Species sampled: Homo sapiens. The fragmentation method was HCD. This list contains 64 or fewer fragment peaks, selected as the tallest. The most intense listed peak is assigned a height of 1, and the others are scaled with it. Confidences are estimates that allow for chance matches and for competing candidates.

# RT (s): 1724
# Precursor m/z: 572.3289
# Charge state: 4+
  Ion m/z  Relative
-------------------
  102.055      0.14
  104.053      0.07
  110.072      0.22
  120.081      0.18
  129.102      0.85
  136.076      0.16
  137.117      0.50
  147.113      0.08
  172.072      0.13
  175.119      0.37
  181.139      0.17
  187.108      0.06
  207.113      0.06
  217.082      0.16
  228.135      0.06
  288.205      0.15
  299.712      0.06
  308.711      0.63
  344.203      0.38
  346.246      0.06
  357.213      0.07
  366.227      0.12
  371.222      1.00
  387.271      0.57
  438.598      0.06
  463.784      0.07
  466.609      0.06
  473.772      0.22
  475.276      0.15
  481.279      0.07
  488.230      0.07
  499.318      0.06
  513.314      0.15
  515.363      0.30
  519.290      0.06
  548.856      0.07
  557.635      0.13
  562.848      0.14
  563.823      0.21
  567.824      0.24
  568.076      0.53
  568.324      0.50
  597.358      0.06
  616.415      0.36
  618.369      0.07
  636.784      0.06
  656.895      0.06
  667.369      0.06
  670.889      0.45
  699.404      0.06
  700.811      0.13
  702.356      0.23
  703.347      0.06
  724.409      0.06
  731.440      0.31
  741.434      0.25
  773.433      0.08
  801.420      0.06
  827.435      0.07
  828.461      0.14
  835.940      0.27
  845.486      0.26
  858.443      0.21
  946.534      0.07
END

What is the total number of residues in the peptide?
Length: 20 residues.

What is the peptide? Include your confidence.
TRRIVDGKVVSETNDTKVLR, 99%

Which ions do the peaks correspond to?
imm(E) = 102.055, y1 = 175.119, internal VS = 187.108, internal SE = 217.082, y2 = 288.205, y5 2+ = 308.711, y6 2+ = 366.227, b6 2+ = 371.222, y3 = 387.271, b8 2+ = 463.784, y8 2+ = 473.772, b13 3+ = 481.279, b9 2+ = 513.314, y4 = 515.363, b14 3+ = 519.290, b15 3+ = 557.635, b10 2+ = 562.848, precursor-H2O 4+ = 567.824, precursor-NH3 4+ = 568.076, precursor-NH3 4+ isotope = 568.324, b11-H2O 2+ = 597.358, y5 = 616.415, b12 2+ = 670.889, b6-NH3 = 724.409, y6 = 731.440, b6 = 741.434, y14 2+ = 773.433, b15-NH3 2+ = 827.435, y7-NH3 = 828.461, b15 2+ = 835.940, y7 = 845.486, y8 = 946.534

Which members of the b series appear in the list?
b6, b8, b9, b10, b12, b13, b14 and b15.

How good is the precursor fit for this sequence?
With a calculated m/z of 572.3277, the error comes to +2.2 ppm.